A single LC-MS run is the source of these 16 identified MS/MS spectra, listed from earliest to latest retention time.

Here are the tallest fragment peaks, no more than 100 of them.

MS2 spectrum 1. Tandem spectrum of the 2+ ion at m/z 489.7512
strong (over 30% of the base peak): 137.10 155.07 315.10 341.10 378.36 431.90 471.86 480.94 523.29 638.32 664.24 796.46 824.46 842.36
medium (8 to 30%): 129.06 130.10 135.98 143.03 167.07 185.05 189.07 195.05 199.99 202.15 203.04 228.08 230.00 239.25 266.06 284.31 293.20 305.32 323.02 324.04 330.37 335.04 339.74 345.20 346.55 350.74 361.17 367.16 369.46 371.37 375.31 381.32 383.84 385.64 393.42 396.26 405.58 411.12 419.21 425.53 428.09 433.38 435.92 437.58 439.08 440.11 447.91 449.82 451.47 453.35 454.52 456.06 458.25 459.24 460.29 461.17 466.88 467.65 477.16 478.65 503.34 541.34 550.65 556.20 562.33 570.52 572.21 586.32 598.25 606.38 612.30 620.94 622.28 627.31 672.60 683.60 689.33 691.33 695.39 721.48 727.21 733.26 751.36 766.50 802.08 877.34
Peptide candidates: {"NLR(+10)EDGEK(+8)": "high"}
Modifications: a heavy SILAC label on R3 and a heavy SILAC label on K8
Theoretical neutral mass: 977.4897 Da
Cleavages seen: 5 of 7
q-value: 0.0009
Interpreted peaks: 155.07 is y1 | 284.31 is y2 | 341.10 is y3 | 751.36 is y6 | 228.08 is b2 | 523.29 is b4 | 638.32 is b5 | 695.39 is b6 | 824.46 is b7 | 137.10 is y1-H2O | 480.94 is precursor-H2O 2+

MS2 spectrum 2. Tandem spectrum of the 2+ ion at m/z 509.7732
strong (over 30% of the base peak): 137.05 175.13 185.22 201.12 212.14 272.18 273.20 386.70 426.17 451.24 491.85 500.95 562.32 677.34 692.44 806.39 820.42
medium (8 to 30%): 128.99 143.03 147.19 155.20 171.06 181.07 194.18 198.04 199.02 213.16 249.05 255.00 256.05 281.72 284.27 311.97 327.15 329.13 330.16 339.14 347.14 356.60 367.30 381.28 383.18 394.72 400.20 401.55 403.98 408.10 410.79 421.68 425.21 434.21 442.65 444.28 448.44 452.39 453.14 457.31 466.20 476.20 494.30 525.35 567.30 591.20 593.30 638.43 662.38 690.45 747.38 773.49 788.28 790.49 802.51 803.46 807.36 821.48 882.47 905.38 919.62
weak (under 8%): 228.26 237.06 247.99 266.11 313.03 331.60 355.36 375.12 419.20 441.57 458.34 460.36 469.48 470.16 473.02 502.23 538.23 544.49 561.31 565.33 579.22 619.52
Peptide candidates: {"VEQHVVDGK(+8)": "high"}
Modifications: a heavy SILAC label on K9
Theoretical neutral mass: 1017.5335 Da
Cleavages seen: 8 of 8
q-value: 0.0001
Taxon: Homo sapiens
Interpreted peaks: 155.20 is y1 | 212.14 is y2 | 327.15 is y3 | 426.17 is y4 | 525.35 is y5 | 662.38 is y6 | 331.60 is y6 2+ | 790.49 is y7 | 919.62 is y8 | 460.36 is y8 2+ | 494.30 is b4 | 593.30 is b5 | 692.44 is b6 | 137.05 is y1-H2O | 194.18 is y2-H2O | 339.14 is b3-H2O | 476.20 is b4-H2O | 201.12 is a2 | 329.13 is a3 | 565.33 is a5 | 500.95 is precursor-H2O 2+

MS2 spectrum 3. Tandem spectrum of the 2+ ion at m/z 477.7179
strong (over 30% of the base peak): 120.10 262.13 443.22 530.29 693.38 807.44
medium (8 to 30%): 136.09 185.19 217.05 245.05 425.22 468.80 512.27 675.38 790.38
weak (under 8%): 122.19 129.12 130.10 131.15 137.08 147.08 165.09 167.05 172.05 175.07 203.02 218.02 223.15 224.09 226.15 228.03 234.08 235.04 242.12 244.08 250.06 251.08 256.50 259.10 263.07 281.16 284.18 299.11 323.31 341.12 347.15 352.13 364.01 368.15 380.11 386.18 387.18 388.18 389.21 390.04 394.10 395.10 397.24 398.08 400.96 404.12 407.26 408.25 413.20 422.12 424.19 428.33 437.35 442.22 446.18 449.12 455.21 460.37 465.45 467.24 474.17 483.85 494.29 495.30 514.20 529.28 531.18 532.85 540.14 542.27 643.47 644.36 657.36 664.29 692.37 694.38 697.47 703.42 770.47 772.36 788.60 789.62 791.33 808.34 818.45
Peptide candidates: {"FNYSGSGGR(+10)": "high"}
Modifications: a heavy SILAC label on R9
Theoretical neutral mass: 953.4231 Da
Cleavages seen: 7 of 8
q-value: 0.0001
Taxon: Homo sapiens
Interpreted peaks: 185.19 is y1 | 299.11 is y3 | 386.18 is y4 | 443.22 is y5 | 530.29 is y6 | 693.38 is y7 | 807.44 is y8 | 262.13 is b2 | 425.22 is b3 | 512.27 is b4 | 281.16 is y3-H2O | 675.38 is y7-H2O | 790.38 is y8-NH3 | 244.08 is b2-H2O | 245.05 is b2-NH3 | 407.26 is b3-H2O | 408.25 is b3-NH3 | 494.29 is b4-H2O | 495.30 is b4-NH3 | 234.08 is a2 | 397.24 is a3 | 468.80 is precursor-H2O 2+ | 136.09 is imm(Y) | 387.18 is y4 iso1 | 531.18 is y6 iso1 | 694.38 is y7 iso1 | 791.33 is y8-NH3 iso1 | 808.34 is y8 iso1

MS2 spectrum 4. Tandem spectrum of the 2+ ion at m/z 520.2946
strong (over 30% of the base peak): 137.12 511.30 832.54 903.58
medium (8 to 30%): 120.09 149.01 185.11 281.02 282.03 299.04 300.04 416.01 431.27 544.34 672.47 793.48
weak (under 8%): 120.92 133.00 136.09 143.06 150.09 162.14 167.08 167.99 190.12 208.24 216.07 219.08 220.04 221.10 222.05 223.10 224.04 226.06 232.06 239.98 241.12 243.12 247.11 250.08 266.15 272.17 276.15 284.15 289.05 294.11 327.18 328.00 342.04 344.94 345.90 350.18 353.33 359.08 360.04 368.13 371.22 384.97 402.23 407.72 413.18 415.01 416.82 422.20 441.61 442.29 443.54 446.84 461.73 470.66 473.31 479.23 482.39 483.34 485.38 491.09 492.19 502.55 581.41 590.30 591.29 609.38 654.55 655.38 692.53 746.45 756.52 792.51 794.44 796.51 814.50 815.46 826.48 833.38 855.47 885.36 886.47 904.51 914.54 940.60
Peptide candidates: {"K(+8)AC(cam)QIFVR(+10)": "high"}
Modifications: a heavy SILAC label on K1, carbamidomethylation on C3 and a heavy SILAC label on R8
Theoretical neutral mass: 1038.5763 Da
Cleavages seen: 7 of 7
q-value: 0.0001
Taxon: Homo sapiens
Interpreted peaks: 185.11 is y1 | 284.15 is y2 | 431.27 is y3 | 544.34 is y4 | 672.47 is y5 | 832.54 is y6 | 903.58 is y7 | 208.24 is b2 | 368.13 is b3 | 609.38 is b5 | 756.52 is b6 | 855.47 is b7 | 815.46 is y6-NH3 | 190.12 is b2-H2O | 350.18 is b3-H2O | 479.23 is b4-NH3 | 511.30 is precursor-H2O 2+ | 120.09 is imm(F) | 833.38 is y6 iso1 | 904.51 is y7 iso1

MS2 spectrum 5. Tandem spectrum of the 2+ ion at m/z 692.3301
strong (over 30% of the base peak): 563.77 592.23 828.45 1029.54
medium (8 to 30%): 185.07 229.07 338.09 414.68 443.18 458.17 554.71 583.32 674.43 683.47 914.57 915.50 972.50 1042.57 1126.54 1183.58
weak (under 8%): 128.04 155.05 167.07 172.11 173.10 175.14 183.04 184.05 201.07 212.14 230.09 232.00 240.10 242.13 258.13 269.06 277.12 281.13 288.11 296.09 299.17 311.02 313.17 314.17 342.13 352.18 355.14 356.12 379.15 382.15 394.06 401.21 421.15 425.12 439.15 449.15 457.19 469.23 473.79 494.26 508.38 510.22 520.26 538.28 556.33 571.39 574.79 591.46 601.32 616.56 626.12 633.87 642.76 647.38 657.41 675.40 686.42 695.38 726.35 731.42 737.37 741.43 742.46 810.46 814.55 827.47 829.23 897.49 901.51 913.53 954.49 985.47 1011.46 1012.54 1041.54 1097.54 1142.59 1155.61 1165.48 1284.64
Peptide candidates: {"VTGPGGSPC(cam)LGSER(+10)": "high"}
Modifications: carbamidomethylation on C9 and a heavy SILAC label on R14
Theoretical neutral mass: 1382.6488 Da
Cleavages seen: 11 of 13
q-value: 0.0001
Taxon: Homo sapiens
Interpreted peaks: 185.07 is y1 | 401.21 is y3 | 571.39 is y5 | 731.42 is y6 | 828.45 is y7 | 414.68 is y7 2+ | 915.50 is y8 | 972.50 is y9 | 1029.54 is y10 | 1126.54 is y11 | 563.77 is y11 2+ | 1183.58 is y12 | 592.23 is y12 2+ | 1284.64 is y13 | 258.13 is b3 | 469.23 is b6 | 556.33 is b7 | 810.46 is y7-H2O | 897.49 is y8-H2O | 954.49 is y9-H2O | 1011.46 is y10-H2O | 554.71 is y11-H2O 2+ | 1165.48 is y12-H2O | 583.32 is y12-H2O 2+ | 240.10 is b3-H2O | 538.28 is b7-H2O | 173.10 is a2 | 1042.57 is a12 | 458.17 is y4 or y8 2+ | 683.47 is precursor-H2O 2+

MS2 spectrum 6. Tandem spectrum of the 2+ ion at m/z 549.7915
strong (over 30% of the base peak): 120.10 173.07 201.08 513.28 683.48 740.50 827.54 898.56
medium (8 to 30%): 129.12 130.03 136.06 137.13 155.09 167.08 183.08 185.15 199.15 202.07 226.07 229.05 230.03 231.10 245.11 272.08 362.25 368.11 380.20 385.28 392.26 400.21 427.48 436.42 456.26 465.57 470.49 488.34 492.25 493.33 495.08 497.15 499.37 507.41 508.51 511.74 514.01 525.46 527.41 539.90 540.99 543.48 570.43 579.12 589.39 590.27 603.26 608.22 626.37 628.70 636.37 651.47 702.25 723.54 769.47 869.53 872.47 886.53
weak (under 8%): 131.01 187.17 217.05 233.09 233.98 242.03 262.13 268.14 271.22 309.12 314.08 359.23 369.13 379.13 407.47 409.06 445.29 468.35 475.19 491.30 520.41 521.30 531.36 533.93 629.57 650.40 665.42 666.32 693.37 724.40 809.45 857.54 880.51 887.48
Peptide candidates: {"AEASGGLGGLTR(+10)": "high"}
Modifications: a heavy SILAC label on R12
Theoretical neutral mass: 1097.5705 Da
Cleavages seen: 8 of 11
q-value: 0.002
Taxon: Homo sapiens
Interpreted peaks: 185.15 is y1 | 456.26 is y4 | 513.28 is y5 | 626.37 is y6 | 683.48 is y7 | 740.50 is y8 | 827.54 is y9 | 898.56 is y10 | 201.08 is b2 | 272.08 is b3 | 359.23 is b4 | 268.14 is y2-H2O | 665.42 is y7-H2O | 809.45 is y9-H2O | 880.51 is y10-H2O | 183.08 is b2-H2O | 173.07 is a2 | 540.99 is precursor-H2O 2+

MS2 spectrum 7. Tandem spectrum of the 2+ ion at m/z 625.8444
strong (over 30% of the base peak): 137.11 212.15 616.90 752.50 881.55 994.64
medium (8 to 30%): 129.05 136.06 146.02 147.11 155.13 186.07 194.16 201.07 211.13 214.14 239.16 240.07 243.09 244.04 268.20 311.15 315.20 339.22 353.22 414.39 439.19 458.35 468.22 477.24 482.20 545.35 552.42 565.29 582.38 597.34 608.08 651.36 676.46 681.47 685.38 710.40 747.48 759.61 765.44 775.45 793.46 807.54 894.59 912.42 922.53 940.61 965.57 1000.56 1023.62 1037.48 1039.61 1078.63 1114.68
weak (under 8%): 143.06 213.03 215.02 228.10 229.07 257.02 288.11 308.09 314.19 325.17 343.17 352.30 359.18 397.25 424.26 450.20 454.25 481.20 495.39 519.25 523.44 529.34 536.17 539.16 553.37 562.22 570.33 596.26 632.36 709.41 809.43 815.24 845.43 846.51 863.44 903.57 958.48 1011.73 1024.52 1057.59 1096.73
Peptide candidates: {"QQLEAVNEAIK(+8)": "high"}
Modifications: a heavy SILAC label on K11
Theoretical neutral mass: 1249.6758 Da
Cleavages seen: 9 of 10
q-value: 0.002
Taxon: Homo sapiens
Interpreted peaks: 155.13 is y1 | 268.20 is y2 | 339.22 is y3 | 468.22 is y4 | 582.38 is y5 | 681.47 is y6 | 752.50 is y7 | 881.55 is y8 | 994.64 is y9 | 570.33 is b5 | 912.42 is b8 | 1096.73 is b10 | 137.11 is y1-H2O | 863.44 is y8-H2O | 239.16 is b2-H2O | 240.07 is b2-NH3 | 352.30 is b3-H2O | 353.22 is b3-NH3 | 481.20 is b4-H2O | 482.20 is b4-NH3 | 552.42 is b5-H2O | 651.36 is b6-H2O | 765.44 is b7-H2O | 965.57 is b9-H2O | 1078.63 is b10-H2O | 616.90 is precursor-H2O 2+

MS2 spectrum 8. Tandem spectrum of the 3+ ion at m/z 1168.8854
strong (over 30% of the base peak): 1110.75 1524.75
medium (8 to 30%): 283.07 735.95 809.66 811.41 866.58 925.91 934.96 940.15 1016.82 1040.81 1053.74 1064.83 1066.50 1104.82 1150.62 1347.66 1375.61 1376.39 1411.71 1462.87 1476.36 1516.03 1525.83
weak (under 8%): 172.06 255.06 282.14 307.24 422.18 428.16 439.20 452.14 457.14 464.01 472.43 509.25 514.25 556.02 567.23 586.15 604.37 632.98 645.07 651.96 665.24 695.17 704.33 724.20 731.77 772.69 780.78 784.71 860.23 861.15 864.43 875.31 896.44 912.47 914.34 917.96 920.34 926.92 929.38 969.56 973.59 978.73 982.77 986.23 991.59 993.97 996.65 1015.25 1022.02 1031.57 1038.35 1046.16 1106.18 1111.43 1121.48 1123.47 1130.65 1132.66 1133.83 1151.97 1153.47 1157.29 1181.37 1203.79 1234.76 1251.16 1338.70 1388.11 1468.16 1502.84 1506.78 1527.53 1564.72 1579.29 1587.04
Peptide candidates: {"SSPGQPEAGPEGAQER(+10)PSQAAPAVEAEGPGSSQAPR(+10)": "fairly high"}
Modifications: a heavy SILAC label on R16 and a heavy SILAC label on R36
Theoretical neutral mass: 3503.6416 Da
Cleavages seen: 12 of 35
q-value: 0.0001
Taxon: Homo sapiens
Interpreted peaks: 809.66 is y8 | 866.58 is y9 | 1066.50 is y11 | 1462.87 is y15 | 1234.76 is y25 2+ | 1376.39 is y28 2+ | 1411.71 is y29 2+ | 1476.36 is y30 2+ | 1524.75 is y31 2+ | 1110.75 is y34 3+ | 811.41 is b9 | 1106.18 is b23 2+ | 1053.74 is y32-H2O 3+ | 1347.66 is y27 2+ or y14-H2O | 1516.03 is y31-H2O 2+ or y16-H2O

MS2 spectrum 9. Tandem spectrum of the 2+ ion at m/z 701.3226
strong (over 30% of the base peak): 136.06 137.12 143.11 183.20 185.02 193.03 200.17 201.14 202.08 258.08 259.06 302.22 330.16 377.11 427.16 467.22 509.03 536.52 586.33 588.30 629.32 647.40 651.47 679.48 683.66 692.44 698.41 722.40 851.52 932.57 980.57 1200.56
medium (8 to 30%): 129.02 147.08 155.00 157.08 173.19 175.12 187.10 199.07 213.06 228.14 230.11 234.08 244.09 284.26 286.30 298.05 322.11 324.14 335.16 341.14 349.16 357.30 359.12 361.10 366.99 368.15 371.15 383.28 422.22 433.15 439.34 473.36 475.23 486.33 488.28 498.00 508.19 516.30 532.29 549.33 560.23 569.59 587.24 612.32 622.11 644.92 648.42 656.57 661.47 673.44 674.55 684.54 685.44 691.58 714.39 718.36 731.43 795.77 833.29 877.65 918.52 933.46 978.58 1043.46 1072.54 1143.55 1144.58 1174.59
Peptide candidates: {"SNGYEEAYSVFK(+8)": "high"}
Modifications: a heavy SILAC label on K12
Theoretical neutral mass: 1400.6340 Da
Cleavages seen: 9 of 11
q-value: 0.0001
Taxon: Homo sapiens
Interpreted peaks: 155.00 is y1 | 302.22 is y2 | 488.28 is y4 | 651.47 is y5 | 722.40 is y6 | 851.52 is y7 | 980.57 is y8 | 1143.55 is y9 | 1200.56 is y10 | 259.06 is b3 | 422.22 is b4 | 383.28 is y3-H2O | 185.02 is b2-NH3 | 692.44 is precursor-H2O 2+ | 136.06 is imm(Y)

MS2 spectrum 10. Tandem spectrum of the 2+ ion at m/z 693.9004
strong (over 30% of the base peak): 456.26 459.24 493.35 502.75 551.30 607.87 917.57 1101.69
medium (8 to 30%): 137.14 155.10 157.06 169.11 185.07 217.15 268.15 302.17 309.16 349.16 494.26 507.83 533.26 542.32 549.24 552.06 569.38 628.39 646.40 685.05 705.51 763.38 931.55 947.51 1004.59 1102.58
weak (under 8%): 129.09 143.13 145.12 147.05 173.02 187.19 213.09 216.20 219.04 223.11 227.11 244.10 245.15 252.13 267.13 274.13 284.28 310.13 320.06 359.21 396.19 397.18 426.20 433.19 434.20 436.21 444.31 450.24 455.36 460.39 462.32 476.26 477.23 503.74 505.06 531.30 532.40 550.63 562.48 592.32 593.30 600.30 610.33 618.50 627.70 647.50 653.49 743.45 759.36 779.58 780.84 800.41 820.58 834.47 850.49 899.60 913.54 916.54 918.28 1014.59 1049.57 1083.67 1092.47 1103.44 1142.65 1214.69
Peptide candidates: {"ATLPSPDK(+8)LPGFK(+8)": "high"}
Modifications: a heavy SILAC label on K8 and a heavy SILAC label on K13
Theoretical neutral mass: 1385.7889 Da
Cleavages seen: 10 of 12
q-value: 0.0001
Taxon: Homo sapiens
Interpreted peaks: 302.17 is y2 | 359.21 is y3 | 456.26 is y4 | 569.38 is y5 | 705.51 is y6 | 820.58 is y7 | 917.57 is y8 | 459.24 is y8 2+ | 1004.59 is y9 | 502.75 is y9 2+ | 1101.69 is y10 | 607.87 is y11 2+ | 173.02 is b2 | 931.55 is b9 | 137.14 is y1-H2O | 899.60 is y8-H2O | 1083.67 is y10-H2O | 542.32 is y10-H2O 2+ | 268.15 is b3-H2O | 549.24 is b6-H2O | 800.41 is b8-H2O | 913.54 is b9-H2O | 145.12 is a2 | 155.10 is y1 or b2-H2O | 551.30 is y10 2+ or y5-H2O | 685.05 is precursor-H2O 2+ | 1102.58 is y10 iso1

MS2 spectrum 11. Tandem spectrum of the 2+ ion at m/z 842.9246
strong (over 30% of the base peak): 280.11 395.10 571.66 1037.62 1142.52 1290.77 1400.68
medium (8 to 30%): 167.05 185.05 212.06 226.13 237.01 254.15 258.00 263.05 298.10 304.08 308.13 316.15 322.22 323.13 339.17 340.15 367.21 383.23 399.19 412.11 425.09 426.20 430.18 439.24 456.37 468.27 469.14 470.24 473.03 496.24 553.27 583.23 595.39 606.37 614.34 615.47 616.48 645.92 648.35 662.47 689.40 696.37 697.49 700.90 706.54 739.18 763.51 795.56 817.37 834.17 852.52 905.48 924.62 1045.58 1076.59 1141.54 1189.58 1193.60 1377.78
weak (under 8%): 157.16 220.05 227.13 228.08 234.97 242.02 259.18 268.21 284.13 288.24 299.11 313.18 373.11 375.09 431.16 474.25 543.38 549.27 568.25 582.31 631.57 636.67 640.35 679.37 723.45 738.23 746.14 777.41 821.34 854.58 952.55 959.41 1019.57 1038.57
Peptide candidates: {"C(cam)FSPGVIEVQEVQGK(+8)": "high"}
Modifications: carbamidomethylation on C1 and a heavy SILAC label on K15
Theoretical neutral mass: 1683.8382 Da
Cleavages seen: 11 of 14
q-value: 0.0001
Taxon: Homo sapiens
Interpreted peaks: 212.06 is y2 | 439.24 is y4 | 568.25 is y5 | 696.37 is y6 | 795.56 is y7 | 924.62 is y8 | 1037.62 is y9 | 1193.60 is y11 | 1290.77 is y12 | 645.92 is y12 2+ | 1377.78 is y13 | 689.40 is y13 2+ | 308.13 is b2 | 395.10 is b3 | 549.27 is b5 | 648.35 is b6 | 322.22 is y3-H2O | 679.37 is y6-NH3 | 777.41 is y7-H2O | 1019.57 is y9-H2O | 280.11 is a2 | 367.21 is a3 | 834.17 is precursor-H2O 2+ | 697.49 is y6 iso1 | 1038.57 is y9 iso1

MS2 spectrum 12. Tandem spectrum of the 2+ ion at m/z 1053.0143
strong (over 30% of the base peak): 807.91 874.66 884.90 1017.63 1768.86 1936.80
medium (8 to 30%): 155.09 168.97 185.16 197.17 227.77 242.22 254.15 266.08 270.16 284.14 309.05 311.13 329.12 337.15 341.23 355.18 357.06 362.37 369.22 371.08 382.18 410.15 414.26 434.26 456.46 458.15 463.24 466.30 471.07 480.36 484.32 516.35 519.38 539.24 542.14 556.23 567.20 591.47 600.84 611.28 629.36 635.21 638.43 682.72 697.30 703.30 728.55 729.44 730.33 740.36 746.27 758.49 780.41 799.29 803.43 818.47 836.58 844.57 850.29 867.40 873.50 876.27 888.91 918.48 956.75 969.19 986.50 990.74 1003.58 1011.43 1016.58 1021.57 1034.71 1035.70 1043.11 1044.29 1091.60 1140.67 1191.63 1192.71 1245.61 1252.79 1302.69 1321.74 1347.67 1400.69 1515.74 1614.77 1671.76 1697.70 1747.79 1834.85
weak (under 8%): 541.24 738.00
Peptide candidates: {"APPAPGPASGGSGEVDELFDVK(+8)": "high"}
Modifications: a heavy SILAC label on K22
Theoretical neutral mass: 2104.0204 Da
Cleavages seen: 16 of 21
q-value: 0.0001
Taxon: Homo sapiens
Interpreted peaks: 155.09 is y1 | 254.15 is y2 | 369.22 is y3 | 516.35 is y4 | 629.36 is y5 | 758.49 is y6 | 873.50 is y7 | 1245.61 is y11 | 1302.69 is y12 | 1614.77 is y16 | 807.91 is y16 2+ | 1671.76 is y17 | 836.58 is y17 2+ | 1768.86 is y18 | 884.90 is y18 2+ | 1936.80 is y20 | 969.19 is y20 2+ | 1017.63 is y21 2+ | 168.97 is b2 | 266.08 is b3 | 337.15 is b4 | 434.26 is b5 | 746.27 is b9 | 803.43 is b10 | 1347.67 is b16 | 740.36 is y6-H2O | 986.50 is b13-H2O | 463.24 is a6

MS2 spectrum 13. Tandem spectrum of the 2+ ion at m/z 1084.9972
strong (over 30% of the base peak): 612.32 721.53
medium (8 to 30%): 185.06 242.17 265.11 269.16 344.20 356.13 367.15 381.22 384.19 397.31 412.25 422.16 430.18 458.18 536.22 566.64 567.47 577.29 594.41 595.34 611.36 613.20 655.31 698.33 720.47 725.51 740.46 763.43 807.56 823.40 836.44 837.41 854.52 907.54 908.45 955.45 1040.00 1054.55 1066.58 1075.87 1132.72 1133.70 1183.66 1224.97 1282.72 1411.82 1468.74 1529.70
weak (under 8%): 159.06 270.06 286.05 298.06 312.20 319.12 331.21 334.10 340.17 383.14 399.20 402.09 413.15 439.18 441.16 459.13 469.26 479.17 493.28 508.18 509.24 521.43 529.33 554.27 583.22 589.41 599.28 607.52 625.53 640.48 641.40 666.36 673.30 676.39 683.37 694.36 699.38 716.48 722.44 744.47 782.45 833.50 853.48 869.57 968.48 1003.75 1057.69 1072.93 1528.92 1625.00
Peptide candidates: {"EYFGGFGEVESIELPMDNK(+8)": "high"}
Modifications: a heavy SILAC label on K19
Theoretical neutral mass: 2167.9863 Da
Cleavages seen: 11 of 18
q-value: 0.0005
Taxon: Homo sapiens
Interpreted peaks: 269.16 is y2 | 384.19 is y3 | 612.32 is y5 | 725.51 is y6 | 854.52 is y7 | 1054.55 is y9 | 1183.66 is y10 | 1282.72 is y11 | 1411.82 is y12 | 1468.74 is y13 | 554.27 is b5 | 367.15 is y3-NH3 | 594.41 is y5-H2O | 595.34 is y5-NH3 | 836.44 is y7-H2O | 422.16 is b3-H2O | 479.17 is b4-H2O | 536.22 is b5-H2O | 683.37 is b6-H2O | 740.46 is b7-H2O | 968.48 is b9-H2O | 265.11 is a2 | 412.25 is a3 | 469.26 is a4 | 673.30 is a6 | 1075.87 is precursor-H2O 2+ | 613.20 is y5 iso1

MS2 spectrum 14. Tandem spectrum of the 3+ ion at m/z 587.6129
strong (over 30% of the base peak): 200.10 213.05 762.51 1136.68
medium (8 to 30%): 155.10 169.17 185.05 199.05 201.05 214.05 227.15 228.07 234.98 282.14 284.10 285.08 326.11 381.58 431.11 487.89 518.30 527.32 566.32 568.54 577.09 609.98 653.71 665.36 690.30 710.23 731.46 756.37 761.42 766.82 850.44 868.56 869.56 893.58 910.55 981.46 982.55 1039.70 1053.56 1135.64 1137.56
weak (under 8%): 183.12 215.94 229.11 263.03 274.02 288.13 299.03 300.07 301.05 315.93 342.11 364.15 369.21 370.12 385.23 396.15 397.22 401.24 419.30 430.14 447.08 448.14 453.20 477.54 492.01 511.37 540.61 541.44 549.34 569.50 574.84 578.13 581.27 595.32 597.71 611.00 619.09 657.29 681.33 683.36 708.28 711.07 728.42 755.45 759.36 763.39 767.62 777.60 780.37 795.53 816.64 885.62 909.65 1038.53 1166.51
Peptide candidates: {"QGFDFLC(cam)MPVFHPR(+10)": "high"}
Modifications: carbamidomethylation on C7 and a heavy SILAC label on R14
Theoretical neutral mass: 1759.8202 Da
Cleavages seen: 9 of 13
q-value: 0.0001
Taxon: Homo sapiens
Interpreted peaks: 185.05 is y1 | 282.14 is y2 | 419.30 is y3 | 566.32 is y4 | 665.36 is y5 | 762.51 is y6 | 893.58 is y7 | 1053.56 is y8 | 527.32 is y8 2+ | 1166.51 is y9 | 595.32 is b5 | 708.28 is b6 | 401.24 is y3-H2O | 169.17 is b2-NH3 | 431.11 is b4-NH3 | 690.30 is b6-H2O | 981.46 is b8-H2O | 731.46 is b12-H2O 2+ | 763.39 is y6 iso1

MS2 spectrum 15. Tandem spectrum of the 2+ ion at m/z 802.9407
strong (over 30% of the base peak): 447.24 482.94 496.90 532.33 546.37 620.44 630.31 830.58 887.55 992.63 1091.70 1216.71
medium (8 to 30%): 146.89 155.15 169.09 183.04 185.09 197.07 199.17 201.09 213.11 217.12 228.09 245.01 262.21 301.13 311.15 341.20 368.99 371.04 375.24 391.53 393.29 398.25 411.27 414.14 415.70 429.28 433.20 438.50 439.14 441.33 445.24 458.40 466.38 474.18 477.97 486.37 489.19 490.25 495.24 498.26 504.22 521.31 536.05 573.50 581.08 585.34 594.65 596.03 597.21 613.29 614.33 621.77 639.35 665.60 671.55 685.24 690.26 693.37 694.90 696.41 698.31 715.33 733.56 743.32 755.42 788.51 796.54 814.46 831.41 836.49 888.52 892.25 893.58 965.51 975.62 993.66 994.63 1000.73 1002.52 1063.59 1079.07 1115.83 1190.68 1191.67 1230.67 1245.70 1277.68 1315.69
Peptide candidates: {"FNLDLSTVTQAFLK(+8)": "fairly high"}
Modifications: a heavy SILAC label on K14
Theoretical neutral mass: 1603.8701 Da
Cleavages seen: 11 of 13
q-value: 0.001
Taxon: Homo sapiens
Interpreted peaks: 155.15 is y1 | 486.37 is y4 | 614.33 is y5 | 715.33 is y6 | 814.46 is y7 | 458.40 is y8 2+ | 1002.52 is y9 | 1115.83 is y10 | 1230.67 is y11 | 262.21 is b2 | 375.24 is b3 | 490.25 is b4 | 690.26 is b6 | 1190.68 is b11 | 398.25 is y3-NH3 | 245.01 is b2-NH3 | 585.34 is b5-H2O | 1191.67 is b11 iso1

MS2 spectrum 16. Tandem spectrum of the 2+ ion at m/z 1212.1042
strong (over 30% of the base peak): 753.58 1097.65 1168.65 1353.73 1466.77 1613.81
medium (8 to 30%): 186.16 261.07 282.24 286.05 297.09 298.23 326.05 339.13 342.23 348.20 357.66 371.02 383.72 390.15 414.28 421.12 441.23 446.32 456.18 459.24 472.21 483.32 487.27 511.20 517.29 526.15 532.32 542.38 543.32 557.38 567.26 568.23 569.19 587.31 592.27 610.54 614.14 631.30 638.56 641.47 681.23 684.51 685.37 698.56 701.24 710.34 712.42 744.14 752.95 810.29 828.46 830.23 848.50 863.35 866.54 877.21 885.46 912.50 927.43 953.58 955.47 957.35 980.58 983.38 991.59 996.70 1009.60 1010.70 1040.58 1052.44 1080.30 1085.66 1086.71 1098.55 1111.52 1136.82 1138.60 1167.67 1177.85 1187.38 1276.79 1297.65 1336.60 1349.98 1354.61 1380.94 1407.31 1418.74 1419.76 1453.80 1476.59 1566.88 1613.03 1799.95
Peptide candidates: {"IFEAYWFLGQAGSSIPSTWPR(+10)": "high"}
Modifications: a heavy SILAC label on R21
Theoretical neutral mass: 2422.1985 Da
Cleavages seen: 13 of 20
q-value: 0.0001
Taxon: Homo sapiens
Interpreted peaks: 282.24 is y2 | 753.58 is y6 | 866.54 is y7 | 953.58 is y8 | 1040.58 is y9 | 1097.65 is y10 | 1168.65 is y11 | 1353.73 is y13 | 1466.77 is y14 | 1613.81 is y15 | 1799.95 is y16 | 261.07 is b2 | 390.15 is b3 | 810.29 is b6 | 957.35 is b7 | 848.50 is y7-H2O | 1453.80 is b13-NH3 | 1098.55 is y10 iso1 | 1354.61 is y13 iso1

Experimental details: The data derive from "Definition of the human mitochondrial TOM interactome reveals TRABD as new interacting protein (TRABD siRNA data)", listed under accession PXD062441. The sample derives from Homo sapiens. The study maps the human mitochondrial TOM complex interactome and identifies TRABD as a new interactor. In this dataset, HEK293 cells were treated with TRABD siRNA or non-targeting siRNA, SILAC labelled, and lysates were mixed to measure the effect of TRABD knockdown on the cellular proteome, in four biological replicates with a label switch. Proteolysis was carried out with trypsin. MS/MS on Orbitrap Ascend, fragmentation by HCD. Low-resolution MS/MS; allow 0.5 m/z on fragment masses.